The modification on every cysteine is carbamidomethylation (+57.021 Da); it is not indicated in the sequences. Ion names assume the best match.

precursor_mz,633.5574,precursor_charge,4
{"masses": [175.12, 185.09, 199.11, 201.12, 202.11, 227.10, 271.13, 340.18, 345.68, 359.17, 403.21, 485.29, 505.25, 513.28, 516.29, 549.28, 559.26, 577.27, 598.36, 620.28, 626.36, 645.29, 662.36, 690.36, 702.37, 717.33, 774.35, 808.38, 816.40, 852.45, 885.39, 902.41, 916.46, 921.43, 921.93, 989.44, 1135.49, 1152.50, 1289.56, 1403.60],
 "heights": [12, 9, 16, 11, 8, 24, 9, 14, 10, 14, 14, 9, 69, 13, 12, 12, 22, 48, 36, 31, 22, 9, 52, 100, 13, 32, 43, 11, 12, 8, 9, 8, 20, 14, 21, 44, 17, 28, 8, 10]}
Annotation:
- b(6), 690.36
- y(4), 505.25
- a(6), 662.36
- b(5), 577.27
- y(9), 989.44
- y(7), 774.35
- y(6), 717.33
- y(5), 620.28
- y(10), 1152.50
- internal PE, 227.10
- b(5)-H2O, 559.26
- b(6)-CH4SO, 626.36
- y(16)(2+)+i, 921.93
- b(8), 916.46
- y(10)-NH3, 1135.49
- internal PE-CO, 199.11
- y(6)(2+), 359.17
- y(16)(2+), 921.43
- internal LPE, 340.18
- b(3), 403.21
- b(5)-CH4SO, 513.28
- y(1), 175.12
- a(5), 549.28
- y(14)(2+), 808.38
- internal SL, 201.12
- b(6)(2+), 345.68
- y(12), 1403.60
- y(8)-NH3, 885.39
- y(11)(2+), 645.29
- y(8), 902.41
- b(3)(2+), 202.11
- y(11), 1289.56
- b(8)-CH4SO, 852.45
Matches:
1. RVM[+15.9949]SSLPELVNHYSQGPDGLCR, 99%
Modifications: oxidation on M3
Calculated mass: 2530.2057 Da
Error: -2.0 ppm
Explained intensity: 89%
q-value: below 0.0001
Protein: Tyrosine-protein kinase (MEDL_6393, A0A8S3Q462)
Residues: 206-227
Organism: Mytilus edulis

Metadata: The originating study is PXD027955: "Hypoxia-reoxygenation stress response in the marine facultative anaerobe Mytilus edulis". Organism: Mytilus edulis. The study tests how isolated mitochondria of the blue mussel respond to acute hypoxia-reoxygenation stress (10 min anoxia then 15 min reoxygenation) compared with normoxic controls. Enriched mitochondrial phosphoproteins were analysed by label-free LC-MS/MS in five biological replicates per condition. The sample: material: digestive gland mitochondria; extract: phosphoprotein enrichment; treatment: normoxic control. Enzymatic digestion was performed using trypsin. Instrument for these spectra: Q Exactive.